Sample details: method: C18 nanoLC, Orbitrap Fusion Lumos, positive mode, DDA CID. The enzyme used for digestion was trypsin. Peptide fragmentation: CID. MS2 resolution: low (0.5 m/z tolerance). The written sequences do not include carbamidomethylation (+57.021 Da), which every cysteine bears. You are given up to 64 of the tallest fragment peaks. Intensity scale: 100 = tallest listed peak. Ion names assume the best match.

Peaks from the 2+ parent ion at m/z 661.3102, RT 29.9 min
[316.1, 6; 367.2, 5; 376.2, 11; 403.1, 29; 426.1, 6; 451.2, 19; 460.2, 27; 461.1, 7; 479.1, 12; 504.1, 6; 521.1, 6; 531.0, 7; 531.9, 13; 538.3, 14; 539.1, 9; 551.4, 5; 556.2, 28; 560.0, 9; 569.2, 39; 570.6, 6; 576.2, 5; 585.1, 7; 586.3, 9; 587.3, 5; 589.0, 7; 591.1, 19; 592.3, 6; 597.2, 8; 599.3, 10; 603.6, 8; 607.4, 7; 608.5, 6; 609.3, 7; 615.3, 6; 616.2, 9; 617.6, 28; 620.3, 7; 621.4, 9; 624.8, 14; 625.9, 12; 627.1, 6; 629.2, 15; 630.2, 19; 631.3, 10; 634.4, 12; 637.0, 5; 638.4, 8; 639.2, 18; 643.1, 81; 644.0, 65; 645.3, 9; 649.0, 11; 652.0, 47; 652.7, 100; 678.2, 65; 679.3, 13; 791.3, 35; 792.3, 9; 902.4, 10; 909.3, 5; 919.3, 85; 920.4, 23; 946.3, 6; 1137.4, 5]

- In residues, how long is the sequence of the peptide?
  A total of 11 residues.

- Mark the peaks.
  376.2 y(3) +SNR
504.1 y(4) +Q
591.1 y(5) +S
678.2 y(6) +S
791.3 y(7) +L
919.3 y(8) +Q
460.2 y(8)^2
1137.4 y(9) +W[Dioxidation]
569.2 y(9)^2
617.6 y(10)^2 +P
403.1 b(3) +SPW[Dioxidation]
531.0 b(4) +Q
946.3 b(8)
616.2 a(5)
652.7 parent-H2O^2
592.3 y(5)+i
679.3 y(6)+i
792.3 y(7)+i
920.4 y(8)+i

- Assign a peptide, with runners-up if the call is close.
  SPW[Dioxidation]QLSSQSNR (prob. 0.90)

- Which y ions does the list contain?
  y3, y4, y5, y6, y7, y8, y9 and y10.

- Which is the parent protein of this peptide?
  5-oxoprolinase subunit C (pxpC, P75745), residues 196 to 206.